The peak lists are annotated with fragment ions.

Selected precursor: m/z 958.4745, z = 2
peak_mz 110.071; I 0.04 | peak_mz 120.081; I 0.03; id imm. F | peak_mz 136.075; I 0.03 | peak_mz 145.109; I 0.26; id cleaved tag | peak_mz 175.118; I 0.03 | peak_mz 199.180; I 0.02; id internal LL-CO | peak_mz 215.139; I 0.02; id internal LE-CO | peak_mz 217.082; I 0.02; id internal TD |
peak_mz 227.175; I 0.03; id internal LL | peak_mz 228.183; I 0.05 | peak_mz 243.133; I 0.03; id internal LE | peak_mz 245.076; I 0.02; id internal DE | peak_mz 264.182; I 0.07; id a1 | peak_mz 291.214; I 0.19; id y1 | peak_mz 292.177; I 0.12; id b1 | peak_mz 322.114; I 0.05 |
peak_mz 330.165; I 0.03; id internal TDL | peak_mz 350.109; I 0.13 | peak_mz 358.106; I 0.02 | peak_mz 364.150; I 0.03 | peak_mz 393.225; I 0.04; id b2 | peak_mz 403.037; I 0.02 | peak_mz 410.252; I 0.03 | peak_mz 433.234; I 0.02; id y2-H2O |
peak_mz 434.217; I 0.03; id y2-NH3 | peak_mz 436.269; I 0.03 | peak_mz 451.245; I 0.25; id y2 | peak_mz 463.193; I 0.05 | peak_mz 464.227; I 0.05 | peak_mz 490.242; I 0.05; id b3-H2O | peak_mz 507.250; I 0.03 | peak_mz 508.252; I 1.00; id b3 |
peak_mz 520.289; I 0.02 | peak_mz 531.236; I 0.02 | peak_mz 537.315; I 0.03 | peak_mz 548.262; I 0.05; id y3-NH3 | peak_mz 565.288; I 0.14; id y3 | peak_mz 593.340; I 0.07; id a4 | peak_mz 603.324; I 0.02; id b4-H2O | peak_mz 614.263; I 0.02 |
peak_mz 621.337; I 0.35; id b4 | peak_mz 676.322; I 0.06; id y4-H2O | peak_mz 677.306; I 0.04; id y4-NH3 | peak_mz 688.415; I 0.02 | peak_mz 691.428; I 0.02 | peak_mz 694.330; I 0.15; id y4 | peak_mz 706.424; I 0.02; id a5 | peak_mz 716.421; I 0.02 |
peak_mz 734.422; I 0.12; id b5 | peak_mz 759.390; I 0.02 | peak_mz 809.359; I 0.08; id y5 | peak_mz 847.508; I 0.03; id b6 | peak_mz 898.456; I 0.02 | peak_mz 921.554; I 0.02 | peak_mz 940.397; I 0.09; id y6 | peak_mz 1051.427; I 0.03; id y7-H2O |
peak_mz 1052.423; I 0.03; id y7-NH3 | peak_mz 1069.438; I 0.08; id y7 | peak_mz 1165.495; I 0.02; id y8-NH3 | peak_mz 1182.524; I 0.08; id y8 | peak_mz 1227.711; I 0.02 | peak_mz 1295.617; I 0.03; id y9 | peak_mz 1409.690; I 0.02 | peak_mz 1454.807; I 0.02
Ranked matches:
1. [+144.1021]-FTDLLLEMDENC[+57.0215]K[+144.1021] - very strong
Molecular formula: C77[13C]6H134N18[15N]2O27S2 | Theoretical neutral mass: 1914.9311 Da | Bonds covered: 12 of 12 | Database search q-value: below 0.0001 | Species: Mus musculus | Neutral mass: 1914.934 Da

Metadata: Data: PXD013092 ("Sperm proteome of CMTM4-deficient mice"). Organism: Mus musculus. The sample: material: sperm; itraq mix: Cmtm4 knockout and wild type. Proteins were subjected to digestion with trypsin. The mass spectrometer used for acquisition was Q Exactive.